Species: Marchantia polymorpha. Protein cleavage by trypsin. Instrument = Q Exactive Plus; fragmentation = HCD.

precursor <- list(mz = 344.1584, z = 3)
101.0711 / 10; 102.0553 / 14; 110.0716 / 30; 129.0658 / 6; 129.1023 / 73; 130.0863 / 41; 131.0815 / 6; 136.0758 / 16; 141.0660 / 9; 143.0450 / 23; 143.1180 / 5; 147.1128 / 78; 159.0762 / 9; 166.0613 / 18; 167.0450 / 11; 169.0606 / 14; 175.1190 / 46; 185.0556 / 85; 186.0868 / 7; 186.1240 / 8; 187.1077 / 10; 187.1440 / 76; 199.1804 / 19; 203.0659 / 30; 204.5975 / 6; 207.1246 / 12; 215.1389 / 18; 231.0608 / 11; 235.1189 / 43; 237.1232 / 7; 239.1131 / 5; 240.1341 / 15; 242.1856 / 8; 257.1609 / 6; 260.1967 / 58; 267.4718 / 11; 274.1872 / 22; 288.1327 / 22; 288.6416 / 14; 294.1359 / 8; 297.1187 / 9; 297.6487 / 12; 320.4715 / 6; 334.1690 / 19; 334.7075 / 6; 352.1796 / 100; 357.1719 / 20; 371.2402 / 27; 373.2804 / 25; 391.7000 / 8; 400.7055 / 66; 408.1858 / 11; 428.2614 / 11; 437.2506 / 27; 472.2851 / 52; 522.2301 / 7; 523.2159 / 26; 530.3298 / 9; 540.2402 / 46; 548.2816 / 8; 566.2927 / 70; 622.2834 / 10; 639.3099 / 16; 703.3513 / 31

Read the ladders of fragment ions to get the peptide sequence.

In neutral form, the 3+ precursor at m/z 344.1584 has a mass of 1029.453 Da.

y series from the C-terminal end, starting value H2O + H+ (19.018):
y1 175.1190: +156.1012 = R
y2 274.1872: +99.0682 = V
y3 437.2506: +163.0634 = Y
y4 566.2927: +129.0421 = E
y5 703.3513: +137.0586 = H
What remains between the final y ion and the whole peptide (MH+)? 327.11 = unidentified residues

Putting the steps together: <327.11>HEYVR. This is not a full sequence.

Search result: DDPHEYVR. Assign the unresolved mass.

DDP accounts for the 327.11 gap (calc. 327.107).
Its calculated mass is 1029.452 Da, and the precursor gives 1029.453.

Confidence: 0.99
Interpreted peaks: y1 at 175.1190; y2 at 274.1872; y3 at 437.2506; y4 at 566.2927; y5 at 703.3513; y5 2+ at 352.1796; y6 2+ at 400.7055; y6 3+ at 267.4718; b2 at 231.0608; y2-NH3 at 257.1609; y4-H2O at 548.2816; y6-H2O 2+ at 391.7000; a2 at 203.0659; E immonium at 102.0553; H immonium at 110.0716; Y immonium at 136.0758